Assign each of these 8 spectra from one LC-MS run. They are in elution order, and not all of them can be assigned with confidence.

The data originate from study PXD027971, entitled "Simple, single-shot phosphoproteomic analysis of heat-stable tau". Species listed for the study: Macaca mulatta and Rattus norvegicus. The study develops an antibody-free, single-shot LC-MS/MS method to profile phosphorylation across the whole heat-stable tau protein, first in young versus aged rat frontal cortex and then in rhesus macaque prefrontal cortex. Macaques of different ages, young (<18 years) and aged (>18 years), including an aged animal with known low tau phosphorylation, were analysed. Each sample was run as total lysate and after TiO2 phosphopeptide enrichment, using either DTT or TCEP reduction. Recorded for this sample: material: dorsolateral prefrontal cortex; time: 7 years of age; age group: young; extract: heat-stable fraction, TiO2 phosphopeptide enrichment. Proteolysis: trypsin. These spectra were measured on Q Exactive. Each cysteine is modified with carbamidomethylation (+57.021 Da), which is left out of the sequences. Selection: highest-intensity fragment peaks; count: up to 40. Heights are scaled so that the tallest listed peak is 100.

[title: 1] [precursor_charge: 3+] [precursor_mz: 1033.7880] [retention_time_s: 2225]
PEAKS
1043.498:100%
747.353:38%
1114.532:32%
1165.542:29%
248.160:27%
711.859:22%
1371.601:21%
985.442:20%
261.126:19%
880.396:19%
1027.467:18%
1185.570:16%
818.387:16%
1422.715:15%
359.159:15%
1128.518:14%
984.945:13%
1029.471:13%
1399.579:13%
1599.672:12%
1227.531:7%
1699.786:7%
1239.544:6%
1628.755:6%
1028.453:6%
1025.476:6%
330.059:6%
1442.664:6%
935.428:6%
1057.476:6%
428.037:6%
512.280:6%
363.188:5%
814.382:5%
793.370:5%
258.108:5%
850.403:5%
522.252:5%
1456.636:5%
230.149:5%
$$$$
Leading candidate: DSRPSQAAGDNQGDEAKDQTFSGGTSQDTK via the M+1 peak, probable, 90%
From protein: Thyroid hormone receptor-associated protein 3 (THRAP3, A0A5F8ADF5) | Species: Macaca mulatta | Precursor neutral mass: 3098.342 Da (M+1 peak)
Fragment assignments:
mz,ion
248.16,y2
363.19,y3
793.37,y8
880.40,y9
1027.47,y10
1128.52,y11
1371.60,y13
1699.79,y16
850.40,y16 2+
1057.48,y20 2+
985.44,b10
1227.53,b12
1399.58,b14
1599.67,b16
230.15,y2-H2O
1239.54,y12-NH3

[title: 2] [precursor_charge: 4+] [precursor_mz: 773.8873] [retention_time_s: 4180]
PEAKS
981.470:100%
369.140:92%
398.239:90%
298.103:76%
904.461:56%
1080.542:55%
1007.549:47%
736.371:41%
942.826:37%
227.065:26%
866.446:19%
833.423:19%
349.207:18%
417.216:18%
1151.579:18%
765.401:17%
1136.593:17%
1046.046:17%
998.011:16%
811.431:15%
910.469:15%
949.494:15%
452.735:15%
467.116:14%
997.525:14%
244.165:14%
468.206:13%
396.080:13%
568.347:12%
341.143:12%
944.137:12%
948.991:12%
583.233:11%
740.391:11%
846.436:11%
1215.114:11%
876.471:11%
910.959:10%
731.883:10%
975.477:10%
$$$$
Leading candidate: APPGRPEAQPPPLS[Phospho]SEHKEPVAGDAVPGPK, uncertain, 45% / APPGRPEAQPPPLSS[Phospho]EHKEPVAGDAVPGPK, uncertain, 40%
Precursor neutral mass: 3091.520 Da
Fragment assignments for the leading candidate:
mz,ion
244.17,y2
398.24,y4
568.35,y6
740.39,y8
811.43,y9
1007.55,y11
1136.59,y12
975.48,y28 3+
904.46,b9
452.74,b9 2+
948.99,y19-H3PO4 2+
997.53,y20-H3PO4 2+
1046.05,y21-H3PO4 2+
876.47,a9
949.49,y19-H3PO4 2+ isotope

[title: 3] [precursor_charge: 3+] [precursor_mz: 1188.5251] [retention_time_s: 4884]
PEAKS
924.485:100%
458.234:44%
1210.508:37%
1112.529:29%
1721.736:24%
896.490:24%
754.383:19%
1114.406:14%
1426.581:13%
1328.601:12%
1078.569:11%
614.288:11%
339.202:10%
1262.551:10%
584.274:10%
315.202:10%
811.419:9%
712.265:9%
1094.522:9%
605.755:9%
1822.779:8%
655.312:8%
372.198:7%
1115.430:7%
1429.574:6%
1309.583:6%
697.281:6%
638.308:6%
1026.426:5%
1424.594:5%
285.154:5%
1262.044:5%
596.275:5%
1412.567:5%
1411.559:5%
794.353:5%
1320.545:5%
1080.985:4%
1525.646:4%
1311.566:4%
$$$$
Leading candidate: SAGRPDAVGLPGPGGSEDTNSDVSEPSGSAVSS[Phospho]PGER via the M+1 peak, favoured, 65% / SAGRPDAVGLPGPGGSEDTNSDVSEPSGSAVS[Phospho]SPGER via the M+1 peak, outside chance, 15% / SAGRPDAVGLPGPGGSEDTN[Deamidated]SDVSEPSGSAVSS[Phospho]PGER, outside chance, 10%
From protein: Dihydropyrimidinase-related protein 1 (CRMP1, A0A5F7ZNS2) | Species: Macaca mulatta | Precursor neutral mass: 3562.553 Da (M+1 peak)
Fragment assignments for the leading candidate:
mz,ion
458.23,y4
712.27,y6
1026.43,y10
1210.51,y12
605.76,y12 2+
1426.58,y14
1525.65,y15
372.20,b4
584.27,b6
655.31,b7
754.38,b8
924.49,b10
1078.57,b12
614.29,y6-H3PO4
1328.60,y14-H3PO4
896.49,a10

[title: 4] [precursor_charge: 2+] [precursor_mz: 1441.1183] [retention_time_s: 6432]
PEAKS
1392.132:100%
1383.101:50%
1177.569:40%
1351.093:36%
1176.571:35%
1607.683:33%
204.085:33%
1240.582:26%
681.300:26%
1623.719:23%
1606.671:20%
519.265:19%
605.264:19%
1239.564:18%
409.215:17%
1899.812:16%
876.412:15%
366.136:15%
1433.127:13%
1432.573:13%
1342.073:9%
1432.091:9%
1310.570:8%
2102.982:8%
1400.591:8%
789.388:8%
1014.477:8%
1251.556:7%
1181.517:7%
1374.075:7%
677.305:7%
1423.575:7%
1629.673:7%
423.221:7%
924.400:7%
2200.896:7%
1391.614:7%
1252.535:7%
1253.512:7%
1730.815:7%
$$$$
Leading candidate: GFGTRPLSSGFS[Phospho]PEEAQQQDEEFEK via the M+1 peak, favoured, 75% / GFGTRPLS[Phospho]SGFSPEEAQQQDEEFEK via the M+1 peak, outside chance, 5% / GFGTRPLSS[Phospho]GFSPEEAQQQDEEFEK via the M+1 peak, outside chance, 5%
Precursor neutral mass: 2880.222 Da (M+1 peak)
Fragment assignments for the leading candidate:
mz,ion
423.22,y3
681.30,y5
924.40,y7
1251.56,y10
1606.67,y13
519.27,b5
1629.67,b15
1176.57,b12-H3PO4
677.31,b13-H2O 2+
1730.82,b17-H3PO4
1391.61,precursor-H3PO4 2+
1432.09,precursor-NH3 2+
1177.57,b12-H3PO4 isotope
1607.68,y13 isotope

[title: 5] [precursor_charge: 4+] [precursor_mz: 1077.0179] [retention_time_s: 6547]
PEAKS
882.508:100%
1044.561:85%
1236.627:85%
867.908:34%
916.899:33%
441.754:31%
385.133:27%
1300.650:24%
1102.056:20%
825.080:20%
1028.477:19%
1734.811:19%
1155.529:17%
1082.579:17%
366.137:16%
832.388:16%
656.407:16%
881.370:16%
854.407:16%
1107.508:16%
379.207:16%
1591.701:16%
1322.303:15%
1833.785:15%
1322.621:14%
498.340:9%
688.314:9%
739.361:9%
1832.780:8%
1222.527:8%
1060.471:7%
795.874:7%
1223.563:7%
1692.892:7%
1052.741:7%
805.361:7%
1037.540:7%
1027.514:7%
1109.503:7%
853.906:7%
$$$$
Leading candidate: LQHCSALRAS[Phospho]LEEEGAPGDDPSGRPATPELAEPESAPILR via the M+1 peak, uncertain, 55% / LQHCS[Phospho]ALRASLEEEGAPGDDPSGRPATPELAEPESAPILR via the M+1 peak, outside chance, 35%
Precursor neutral mass: 4304.042 Da (M+1 peak)
Fragment assignments for the leading candidate:
mz,ion
498.34,y4
656.41,y6
882.51,y8
441.75,y8 2+
1082.58,y10
1044.56,y20 2+
1102.06,y21 2+
1236.63,y24 2+
1300.65,y26 2+
379.21,b3
1037.54,b9
881.37,b15 2+
1832.78,b16
916.90,b16 2+
739.36,b13-H3PO4 2+
832.39,b15-H3PO4 2+
1734.81,b16-H3PO4
867.91,b16-H3PO4 2+
385.13,internal PGDD
1833.79,b16 isotope

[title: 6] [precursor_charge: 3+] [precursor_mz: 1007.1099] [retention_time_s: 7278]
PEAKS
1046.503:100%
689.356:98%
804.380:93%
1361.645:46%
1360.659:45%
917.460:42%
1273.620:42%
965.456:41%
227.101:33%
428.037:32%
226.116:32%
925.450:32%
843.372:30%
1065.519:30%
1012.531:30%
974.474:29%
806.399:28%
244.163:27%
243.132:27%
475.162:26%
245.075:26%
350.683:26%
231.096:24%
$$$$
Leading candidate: MTNNEDSLS[Phospho]PTSSTLSNLELDAAEKDR via the M+1 peak, uncertain, 45% / MTNNEDS[Phospho]LSPTSSTLSNLELDAAEKDR via the M+1 peak, outside chance, 15% / MTNNEDSLSPTSS[Phospho]TLSNLELDAAEKDR via the M+1 peak, outside chance, 5% / MT[Phospho]NNEDSLSPTSSTLSNLELDAAEKDR via the M+1 peak, outside chance, 5% / something else, outside chance, 30%
Precursor neutral mass: 3018.308 Da (M+1 peak)
Fragment assignments for the leading candidate:
mz,ion
689.36,y6
804.38,y7
917.46,y8
1046.50,y9
1273.62,y11
1360.66,y12
925.45,y17 2+
965.46,y18-NH3 2+
243.13,internal LE
245.08,internal ED

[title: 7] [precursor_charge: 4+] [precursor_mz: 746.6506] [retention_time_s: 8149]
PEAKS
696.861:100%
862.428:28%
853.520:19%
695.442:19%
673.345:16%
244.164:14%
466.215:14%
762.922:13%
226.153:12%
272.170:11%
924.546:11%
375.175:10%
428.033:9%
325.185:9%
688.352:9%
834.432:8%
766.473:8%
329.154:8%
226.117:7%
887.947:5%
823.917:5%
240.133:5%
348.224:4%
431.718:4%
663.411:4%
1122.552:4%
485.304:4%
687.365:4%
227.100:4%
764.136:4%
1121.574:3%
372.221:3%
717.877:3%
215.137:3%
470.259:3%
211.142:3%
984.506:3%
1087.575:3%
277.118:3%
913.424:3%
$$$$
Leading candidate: RGDHPWIPKPVQIPAAS[Phospho]QASAPILGAPK via the M+1 peak, probable, 90%
From protein: Microtubule associated protein 6 (MAP6, A0A5F8AFI8) | Species: Macaca mulatta | Precursor neutral mass: 2982.573 Da (M+1 peak)
Fragment assignments:
mz,ion
244.16,y2
372.22,y4
485.30,y5
695.44,y7
348.22,y7 2+
766.47,y8
853.52,y9
924.55,y10
329.15,b3
466.22,b4
375.18,b6 2+
862.43,b7
431.72,b7 2+
1087.58,b9
762.92,b13 2+
226.15,y2-H2O
834.43,a7
211.14,internal IP
226.12,internal GAP
240.13,internal PAA
325.19,internal PVQ
663.41,internal PKPVQI

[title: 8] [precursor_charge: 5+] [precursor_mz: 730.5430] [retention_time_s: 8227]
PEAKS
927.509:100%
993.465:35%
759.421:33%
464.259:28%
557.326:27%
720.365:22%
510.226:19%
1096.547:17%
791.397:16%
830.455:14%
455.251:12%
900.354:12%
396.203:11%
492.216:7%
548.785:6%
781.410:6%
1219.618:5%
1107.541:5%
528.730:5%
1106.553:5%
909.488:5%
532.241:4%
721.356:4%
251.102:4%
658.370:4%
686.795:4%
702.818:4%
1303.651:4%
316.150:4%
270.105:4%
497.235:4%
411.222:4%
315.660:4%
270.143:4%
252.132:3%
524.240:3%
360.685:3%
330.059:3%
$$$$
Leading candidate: GHDLSPLASDILTNTSGSM[Oxidation]DEGDDYLPATTPALEK via the M+1 peak, favoured, 75% / GHDLSPLASDILTN[Deamidated]TSGSM[Oxidation]DEGDDYLPATTPALEK, outside chance, 15%
Precursor neutral mass: 3647.679 Da (M+1 peak)
Fragment assignments for the leading candidate:
mz,ion
557.33,y5
658.37,y6
759.42,y7
830.46,y8
927.51,y9
464.26,y9 2+
510.23,b5
720.37,b7
360.69,b7 2+
791.40,b8
396.20,b8 2+
993.47,b10
497.24,b10 2+
1106.55,b11
1219.62,b12
909.49,y9-H2O
455.25,y9-H2O 2+
492.22,b5-H2O
252.13,internal PAT-H2O
270.14,internal PAT
316.15,internal DLS
411.22,internal PALE